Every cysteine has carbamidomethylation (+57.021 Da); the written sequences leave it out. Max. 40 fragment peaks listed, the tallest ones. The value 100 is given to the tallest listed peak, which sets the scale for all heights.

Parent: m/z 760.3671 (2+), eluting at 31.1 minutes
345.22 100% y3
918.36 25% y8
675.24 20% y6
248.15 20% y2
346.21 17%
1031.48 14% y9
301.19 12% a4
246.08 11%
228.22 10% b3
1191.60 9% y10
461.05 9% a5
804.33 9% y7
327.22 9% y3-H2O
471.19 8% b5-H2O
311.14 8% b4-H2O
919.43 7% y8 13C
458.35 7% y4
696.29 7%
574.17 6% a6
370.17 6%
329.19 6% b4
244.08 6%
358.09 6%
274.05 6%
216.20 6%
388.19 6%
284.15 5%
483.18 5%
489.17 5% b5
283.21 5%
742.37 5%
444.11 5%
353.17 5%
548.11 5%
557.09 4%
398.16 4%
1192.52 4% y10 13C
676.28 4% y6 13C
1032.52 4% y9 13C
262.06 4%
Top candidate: LGGTCLNEGCIPTK, confident, 99%
Molecular formula: C62H106N18O22S2
Calculated mass: 1518.7170 Da
Mass error: +1.7 ppm
Intensity explained: 72%
Cleavages seen: 9 of 13
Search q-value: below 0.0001
Protein's organism: Bacillus subtilis
Observed mass: 1518.720 Da

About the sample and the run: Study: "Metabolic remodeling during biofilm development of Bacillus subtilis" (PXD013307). The sample analysed here came from Bacillus subtilis subsp. subtilis NCIB 3610 = ATCC 6051 = DSM 10. Time-resolved study of metabolic remodeling during pellicle biofilm development in Bacillus subtilis, combining metabolomics, transcriptomics and proteomics. Biofilm cells were sampled at time points from 8 to 32 hours of growth; these runs are proteomic analyses of late biofilm time points. Sample details: strain: NCIB 3610; material: pellicle biofilm cells; time: 28 h. The protease here was trypsin. Note that fragmentation was by HCD. MS2 resolution: low (0.5 m/z tolerance).